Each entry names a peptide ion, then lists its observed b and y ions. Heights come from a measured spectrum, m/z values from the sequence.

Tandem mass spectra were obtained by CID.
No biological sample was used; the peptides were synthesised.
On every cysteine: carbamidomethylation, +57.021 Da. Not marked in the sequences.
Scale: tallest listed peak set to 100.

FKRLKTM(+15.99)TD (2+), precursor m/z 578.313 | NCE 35
432.272,25 b3
461.271,42 b7²⁺
483.176,17 y4
511.794,75 b8²⁺
545.356,17 b4
673.451,100 b5
880.456,17 y7

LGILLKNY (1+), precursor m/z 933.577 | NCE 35
284.197,16 b3
296.124,5 y2
397.281,58 b4
424.219,35 y3
510.365,70 b5
537.303,25 y4
638.460,38 b6
650.387,17 y5
752.503,100 b7
763.471,7 y6
820.493,3 y7

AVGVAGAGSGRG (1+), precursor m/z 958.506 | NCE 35
289.162,1 y3
327.203,2 b4
376.194,3 y4
398.240,8 b5
433.215,10 y5
455.261,6 b6
504.252,11 y6
526.298,24 b7
561.274,19 y7
583.320,4 b8
632.311,13 y8
670.352,5 b9
727.373,3 b10
731.379,10 y9
788.401,16 y10
883.474,100 b11
887.469,8 y11

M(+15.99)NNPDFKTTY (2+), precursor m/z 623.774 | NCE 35
182.081,14 y1
262.086,24 b2
283.129,29 y2
376.129,50 b3
384.177,17 y3
432.189,10 b7²⁺
436.213,5 y7²⁺
473.181,5 b4
493.235,10 y8²⁺
512.271,43 y4
550.256,2 y9²⁺
588.208,36 b5
659.340,21 y5
735.277,31 b6
774.367,7 y6
863.372,21 b7
871.420,100 y7
964.419,24 b8
985.463,17 y8
1065.467,29 b9

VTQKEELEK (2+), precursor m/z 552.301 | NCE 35
201.123,15 b2
276.155,23 y2
389.239,15 y3
452.243,77 y7²⁺
457.277,31 b4
479.248,8 b8²⁺
502.767,100 y8²⁺
518.282,23 y4
586.320,8 b5
647.325,54 y5
715.362,23 b6
775.420,54 y6
828.446,15 b7
903.478,31 y7
957.489,31 b8

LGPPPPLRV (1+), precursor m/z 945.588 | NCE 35
365.218,10 b4
462.271,13 b5
484.324,7 y4
559.324,7 b6
581.377,13 y5
672.408,17 b7
678.430,23 y6
775.482,87 y7
828.509,100 b8
832.504,17 y8

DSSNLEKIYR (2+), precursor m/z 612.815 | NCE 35
175.119,3 y1
203.066,2 b2
338.182,30 y2
387.685,3 b7²⁺
404.141,4 b4
411.248,4 y6²⁺
444.227,2 b8²⁺
451.266,32 y3
468.269,15 y7²⁺
511.785,39 y8²⁺
517.225,14 b5
525.759,3 b9²⁺
555.301,100 y9²⁺
579.361,40 y4
646.268,5 b6
708.404,42 y5
774.363,2 b7
821.488,18 y6
887.447,9 b8
935.531,9 y7
1022.563,3 y8
1050.510,5 b9

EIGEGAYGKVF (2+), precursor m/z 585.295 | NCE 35
166.086,12 y1
243.134,15 b2
265.155,40 y2
300.155,4 b3
371.200,3 y7²⁺
393.250,10 y3
429.198,15 b4
435.721,6 y8²⁺
450.271,68 y4
453.222,12 b9²⁺
464.232,10 y9²⁺
486.219,3 b5
502.756,81 b10²⁺
520.774,10 y10²⁺
557.257,28 b6
613.334,74 y5
684.372,16 y6
720.320,16 b7
741.393,66 y7
777.341,6 b8
870.436,9 y8
905.436,50 b9
927.457,59 y9
1004.505,100 b10

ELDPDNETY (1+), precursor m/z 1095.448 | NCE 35
526.214,2 y4
570.241,2 b5
684.284,8 b6
738.294,100 y6
813.326,58 b7
853.321,36 y7
914.374,64 b8

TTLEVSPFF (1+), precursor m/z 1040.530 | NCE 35
313.155,7 y2
410.207,60 y3
445.229,7 b4
497.239,100 y4
544.298,13 b5
596.308,18 y5
631.330,72 b6
725.350,9 y6
728.383,5 b7
838.435,18 y7
875.451,51 b8

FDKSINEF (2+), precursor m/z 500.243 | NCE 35
166.086,46 y1
263.103,34 b2
295.129,10 y2
296.160,2 b5²⁺
353.182,2 b6²⁺
369.195,2 y6²⁺
391.198,14 b3
409.172,60 y3
417.703,68 b7²⁺
426.709,8 y7²⁺
478.230,20 b4
522.256,3 y4
591.314,37 b5
609.288,18 y5
705.357,34 b6
737.383,58 y6
834.399,100 b7
852.410,11 y7

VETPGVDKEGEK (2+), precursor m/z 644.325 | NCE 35
229.118,11 b2
330.166,9 b3
333.177,4 y3
413.719,2 b8²⁺
431.219,4 y8²⁺
462.219,5 y4
478.240,5 b9²⁺
479.746,53 y9²⁺
530.269,100 y10²⁺
571.272,1 b11²⁺
583.309,2 b6
590.314,11 y5
594.791,4 y11²⁺
698.336,2 b7
705.341,9 y6
804.410,3 y7
826.430,2 b8
861.431,10 y8
955.473,4 b9
958.484,62 y9
1059.532,11 y10
1141.537,4 b11

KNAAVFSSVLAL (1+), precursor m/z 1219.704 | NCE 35
484.288,5 b5
631.356,8 b6
718.388,6 b7
805.420,6 b8
904.489,42 b9
1017.573,70 b10
1088.610,100 b11
1091.609,1 y11

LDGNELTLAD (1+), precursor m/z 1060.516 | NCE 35
400.183,2 b4
419.214,3 y4
529.225,7 b5
532.298,3 y5
642.309,15 b6
661.340,7 y6
743.357,20 b7
775.383,6 y7
832.405,5 y8
856.441,65 b8
927.478,100 b9